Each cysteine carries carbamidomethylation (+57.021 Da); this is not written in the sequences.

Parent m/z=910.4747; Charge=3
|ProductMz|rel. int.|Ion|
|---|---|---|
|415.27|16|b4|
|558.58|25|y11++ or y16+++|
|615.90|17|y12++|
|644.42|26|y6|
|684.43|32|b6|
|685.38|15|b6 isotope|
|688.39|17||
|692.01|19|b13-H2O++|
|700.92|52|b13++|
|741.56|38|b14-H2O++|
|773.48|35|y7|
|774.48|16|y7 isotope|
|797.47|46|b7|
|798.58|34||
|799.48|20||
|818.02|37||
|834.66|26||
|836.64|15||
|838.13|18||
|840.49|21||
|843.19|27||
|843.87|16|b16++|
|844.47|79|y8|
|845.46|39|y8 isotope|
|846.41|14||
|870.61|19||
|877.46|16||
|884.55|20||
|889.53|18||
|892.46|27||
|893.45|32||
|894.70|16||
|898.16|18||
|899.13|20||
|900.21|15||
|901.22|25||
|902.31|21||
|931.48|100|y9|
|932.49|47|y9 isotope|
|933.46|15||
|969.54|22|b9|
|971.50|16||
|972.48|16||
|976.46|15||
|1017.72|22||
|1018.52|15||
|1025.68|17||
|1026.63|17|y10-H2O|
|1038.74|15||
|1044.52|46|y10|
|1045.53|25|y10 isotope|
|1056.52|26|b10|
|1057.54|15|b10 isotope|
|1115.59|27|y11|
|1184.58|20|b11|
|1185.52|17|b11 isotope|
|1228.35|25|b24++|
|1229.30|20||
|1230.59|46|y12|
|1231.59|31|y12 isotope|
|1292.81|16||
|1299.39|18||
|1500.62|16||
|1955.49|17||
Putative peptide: (+42.01)-ATEALRIDGSQDTVDALSAEAANLKK
Confidence in the match: high
PTMs: acetylation on the N-terminus | Elemental formula: C114H193N33O44 | Calculated mass: 2728.3879 Da | Backbone bonds with an ion: 15 of 25 | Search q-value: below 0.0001 | Order not shown by the fragments: A1-A4, L5-R6, D8-G9, D12-T13, A21-L24

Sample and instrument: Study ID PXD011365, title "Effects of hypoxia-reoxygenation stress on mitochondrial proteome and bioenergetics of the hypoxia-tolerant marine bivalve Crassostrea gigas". Sample origin: Magallana gigas. Recorded for this sample: material: gill mitochondria; extract: phosphoprotein-enriched mitochondrial proteins. Digestion: trypsin. Fragment tolerance: 0.5 m/z.